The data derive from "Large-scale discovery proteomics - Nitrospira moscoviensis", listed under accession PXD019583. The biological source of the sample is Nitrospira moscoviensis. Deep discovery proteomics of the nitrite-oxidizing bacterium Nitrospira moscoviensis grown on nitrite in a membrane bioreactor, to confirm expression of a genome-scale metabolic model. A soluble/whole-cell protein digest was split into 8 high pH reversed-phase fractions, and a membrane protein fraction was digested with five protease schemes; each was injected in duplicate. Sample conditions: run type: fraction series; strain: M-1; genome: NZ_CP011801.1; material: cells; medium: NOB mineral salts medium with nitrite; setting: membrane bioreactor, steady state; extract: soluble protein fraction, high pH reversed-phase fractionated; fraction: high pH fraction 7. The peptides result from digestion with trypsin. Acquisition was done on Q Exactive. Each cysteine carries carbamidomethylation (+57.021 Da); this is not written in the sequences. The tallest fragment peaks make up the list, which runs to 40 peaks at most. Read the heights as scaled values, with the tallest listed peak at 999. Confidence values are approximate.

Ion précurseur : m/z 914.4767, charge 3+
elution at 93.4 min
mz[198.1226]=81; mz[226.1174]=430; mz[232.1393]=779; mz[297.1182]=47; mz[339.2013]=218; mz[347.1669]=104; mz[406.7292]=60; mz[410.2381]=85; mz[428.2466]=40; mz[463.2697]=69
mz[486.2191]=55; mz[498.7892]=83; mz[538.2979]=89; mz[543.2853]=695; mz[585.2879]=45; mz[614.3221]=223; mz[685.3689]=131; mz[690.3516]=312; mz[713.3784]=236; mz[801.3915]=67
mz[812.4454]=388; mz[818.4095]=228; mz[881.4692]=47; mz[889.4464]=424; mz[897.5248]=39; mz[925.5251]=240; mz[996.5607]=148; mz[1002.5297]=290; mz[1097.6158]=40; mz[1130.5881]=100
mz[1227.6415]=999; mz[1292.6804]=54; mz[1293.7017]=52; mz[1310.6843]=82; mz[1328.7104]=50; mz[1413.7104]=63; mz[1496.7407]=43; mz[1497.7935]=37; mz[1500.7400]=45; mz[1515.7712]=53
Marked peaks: int(PQ-28) = 198.1226, int(PQ) = 226.1174, y2 = 232.1393, b3-18 = 339.2013, y3 = 347.1669, b8^2+ = 406.7292, b4-18 = 410.2381, b4 = 428.2466, b9^2+ = 463.2697, b10^2+ = 498.7892, int(PQLAQ) = 538.2979, y5 = 543.2853, y6 = 690.3516, b7 = 713.3784, y7-17 = 801.3915, b8 = 812.4454, y7 = 818.4095, y8 = 889.4464, b9 = 925.5251, b10 = 996.5607, y9 = 1002.5297, b11 = 1097.6158, y10 = 1130.5881, y11 = 1227.6415, b14-18 = 1310.6843, b14 = 1328.7104, y12 = 1413.7104, b15-18 = 1496.7407, y13 = 1500.7400
Sequence: KVEADAVVIATGSSWPQLAQFPVDGR - 99%
Calculated monoisotopic mass: 2740.4184 Da | Bond coverage: 17 of 25 | Source protein: Dihydrolipoyl dehydrogenase (lpd, A0A0K2GBB3) | Protein's organism: Nitrospira moscoviensis | Stretches of unproven order: K1-A4, D5-V7, G12-S13, P22-V23, G25-R26